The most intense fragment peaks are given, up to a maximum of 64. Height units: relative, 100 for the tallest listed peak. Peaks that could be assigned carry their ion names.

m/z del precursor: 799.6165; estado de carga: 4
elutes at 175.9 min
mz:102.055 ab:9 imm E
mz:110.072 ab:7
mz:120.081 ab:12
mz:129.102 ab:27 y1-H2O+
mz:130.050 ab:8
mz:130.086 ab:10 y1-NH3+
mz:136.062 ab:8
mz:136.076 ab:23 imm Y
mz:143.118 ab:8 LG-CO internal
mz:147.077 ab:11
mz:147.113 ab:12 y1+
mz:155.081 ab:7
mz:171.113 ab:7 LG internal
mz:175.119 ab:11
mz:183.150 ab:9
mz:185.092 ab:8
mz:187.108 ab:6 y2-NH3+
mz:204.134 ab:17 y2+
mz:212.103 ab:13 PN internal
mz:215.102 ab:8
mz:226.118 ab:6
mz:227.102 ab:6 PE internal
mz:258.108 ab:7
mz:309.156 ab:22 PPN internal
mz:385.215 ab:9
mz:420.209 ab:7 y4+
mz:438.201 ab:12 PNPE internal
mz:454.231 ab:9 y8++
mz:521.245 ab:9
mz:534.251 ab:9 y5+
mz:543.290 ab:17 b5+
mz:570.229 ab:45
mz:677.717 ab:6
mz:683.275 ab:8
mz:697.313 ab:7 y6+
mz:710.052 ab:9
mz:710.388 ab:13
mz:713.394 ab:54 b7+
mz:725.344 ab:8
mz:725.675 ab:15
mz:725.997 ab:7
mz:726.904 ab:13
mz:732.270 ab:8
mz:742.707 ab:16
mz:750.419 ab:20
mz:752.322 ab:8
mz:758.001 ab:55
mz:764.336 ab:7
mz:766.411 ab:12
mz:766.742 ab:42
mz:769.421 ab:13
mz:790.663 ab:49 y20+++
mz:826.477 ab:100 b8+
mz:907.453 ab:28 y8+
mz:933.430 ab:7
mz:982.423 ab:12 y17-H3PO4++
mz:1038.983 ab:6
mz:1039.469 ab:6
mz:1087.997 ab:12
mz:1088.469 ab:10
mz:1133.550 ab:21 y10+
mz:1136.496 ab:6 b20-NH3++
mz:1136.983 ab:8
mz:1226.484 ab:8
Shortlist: {"LRTGDLGIPPNPEDRS[Phospho]PS[Phospho]PEPIYNSEGK": "90%"}
Calculated mass: 3194.4323 Da
Mass error: +1.5 ppm
Explained intensity: 50%
Bonds covered: 10 of 27
Source protein: Splicing factor 1 (SF1, Q15637)

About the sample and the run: The sample is from Homo sapiens. Cleavage enzyme: trypsin. The mass spectrometer used was Q Exactive Plus, with HCD as the fragmentation method.